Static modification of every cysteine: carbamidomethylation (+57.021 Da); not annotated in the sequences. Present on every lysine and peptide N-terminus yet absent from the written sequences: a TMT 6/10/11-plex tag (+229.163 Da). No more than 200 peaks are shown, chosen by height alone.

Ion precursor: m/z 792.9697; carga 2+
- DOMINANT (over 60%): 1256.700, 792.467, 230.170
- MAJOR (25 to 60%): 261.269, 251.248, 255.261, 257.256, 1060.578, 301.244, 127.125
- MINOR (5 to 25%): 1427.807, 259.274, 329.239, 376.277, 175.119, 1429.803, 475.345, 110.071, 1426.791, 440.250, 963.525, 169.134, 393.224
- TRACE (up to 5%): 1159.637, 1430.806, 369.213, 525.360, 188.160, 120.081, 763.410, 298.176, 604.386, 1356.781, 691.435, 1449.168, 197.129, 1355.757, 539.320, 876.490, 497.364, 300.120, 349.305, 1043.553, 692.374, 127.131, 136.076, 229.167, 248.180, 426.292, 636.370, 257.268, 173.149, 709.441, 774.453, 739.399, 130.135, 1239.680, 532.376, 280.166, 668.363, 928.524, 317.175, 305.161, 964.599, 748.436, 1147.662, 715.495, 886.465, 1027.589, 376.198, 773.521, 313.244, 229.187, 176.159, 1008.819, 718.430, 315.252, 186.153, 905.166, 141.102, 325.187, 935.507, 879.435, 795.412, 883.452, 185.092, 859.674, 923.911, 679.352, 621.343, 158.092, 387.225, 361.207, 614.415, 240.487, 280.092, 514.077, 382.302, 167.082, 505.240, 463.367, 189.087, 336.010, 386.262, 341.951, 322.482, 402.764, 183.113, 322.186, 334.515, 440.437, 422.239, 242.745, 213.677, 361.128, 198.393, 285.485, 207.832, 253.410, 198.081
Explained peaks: 175.119 (y1 +R); 322.186 (y2 +F); 393.224 (y3 +A); 621.343 (y5 +VE); 692.374 (y6 +A); 763.410 (y7 +A); 876.490 (y8 +L); 963.525 (y9 +S); 1060.578 (y10 +P); 1159.637 (y11 +V); 1256.700 (y12 +P); 329.239 (b1 +V); 426.292 (b2 +P); 525.360 (b3 +V); 709.441 (b5 +PS); 964.599 (b8 +LAA); 158.092 (y1-17); 305.161 (y2-17); 376.198 (y3-17); 505.240 (y4-17); 1043.553 (y10-17); 1239.680 (y12-17); 691.435 (b5-18); 301.244 (a1); 497.364 (a3); 280.166 (int(PSL-18)); 298.176 (int(PSL)); 369.213 (int(PSLA)); 440.250 (int(PSLAA)); 539.320 (int(PSLAAV)); 120.081 (imm(F)); 230.170 (whole tag); 127.125 (tag reporter); 127.131 (tag reporter); 130.135 (tag reporter)
What it could be:
  VPVPSLAAVEAFR [almost certain, 99%]
PTMs: only the fixed ones | Calculated monoisotopic mass: 1583.9238 Da | Matched intensity: 45% | Source protein: Maestro heat-like repeat-containing protein family member 1 (MGAL_10B034586, A0A8B6GHN6) | Location: 887-899 | Species: Mytilus galloprovincialis | Residues whose order the peaks leave open: V9-E10

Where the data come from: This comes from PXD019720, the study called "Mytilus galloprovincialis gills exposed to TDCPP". Species: Mytilus galloprovincialis. Conditions of this sample: run type: fraction series; material: gills; mixed conditions: control, solvent control (acetone) and TDCPP 10 µg/L at 7 and 28 days; extract: high pH reversed-phase peptide fraction; fraction: fraction 7. Proteins were subjected to digestion with trypsin. Instrument for these spectra: LTQ Orbitrap Elite.